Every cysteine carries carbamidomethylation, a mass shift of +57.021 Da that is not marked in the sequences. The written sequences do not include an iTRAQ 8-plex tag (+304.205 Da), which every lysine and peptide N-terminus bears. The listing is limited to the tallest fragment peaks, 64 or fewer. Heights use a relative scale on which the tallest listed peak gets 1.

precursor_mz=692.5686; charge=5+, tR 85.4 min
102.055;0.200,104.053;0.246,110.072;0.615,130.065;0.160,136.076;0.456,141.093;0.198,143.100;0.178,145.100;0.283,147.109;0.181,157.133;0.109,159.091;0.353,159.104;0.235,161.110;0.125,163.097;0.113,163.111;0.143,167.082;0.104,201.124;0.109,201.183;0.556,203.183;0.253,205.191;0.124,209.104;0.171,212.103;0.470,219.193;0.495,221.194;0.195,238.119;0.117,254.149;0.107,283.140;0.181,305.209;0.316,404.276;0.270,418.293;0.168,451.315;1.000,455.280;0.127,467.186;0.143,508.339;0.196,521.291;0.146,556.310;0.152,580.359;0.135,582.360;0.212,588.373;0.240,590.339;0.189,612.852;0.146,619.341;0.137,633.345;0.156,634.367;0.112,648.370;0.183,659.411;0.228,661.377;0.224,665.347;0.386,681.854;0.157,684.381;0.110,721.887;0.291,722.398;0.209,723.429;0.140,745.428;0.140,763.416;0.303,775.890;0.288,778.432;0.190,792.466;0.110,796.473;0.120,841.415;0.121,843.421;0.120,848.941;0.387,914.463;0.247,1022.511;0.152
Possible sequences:
1. SM[Oxidation]GGKEDLIWELLNQAQEHFGK, 0.90
PTMs: oxidation on M2
Chemical formula: C133[13C]21H244N39[15N]3O45S
Precursor error: -10.6 ppm
Explained intensity: 28%
Bond coverage: 7 of 21
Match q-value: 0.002
Protein match: Serotransferrin (TF, P02787)
Species: Homo sapiens
Residues whose order the peaks leave open: S1-D7, W10-L13, N14-E18, H19-F20
Ion assignments:
m/z 451.315: y1
m/z 110.072: immonium H
m/z 665.347: b7²⁺
m/z 159.091: immonium W
m/z 305.209: whole tag
m/z 721.887: b8²⁺
m/z 104.053: immonium M
m/z 102.055: immonium E
m/z 508.339: y2
m/z 778.432: b9²⁺
m/z 681.854: y9²⁺
m/z 792.466: y4

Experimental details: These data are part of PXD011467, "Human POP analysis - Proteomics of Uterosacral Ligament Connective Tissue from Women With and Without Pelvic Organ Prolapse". Species sampled: Homo sapiens. The protein sample was treated with trypsin for digestion. The instrument was Q Exactive.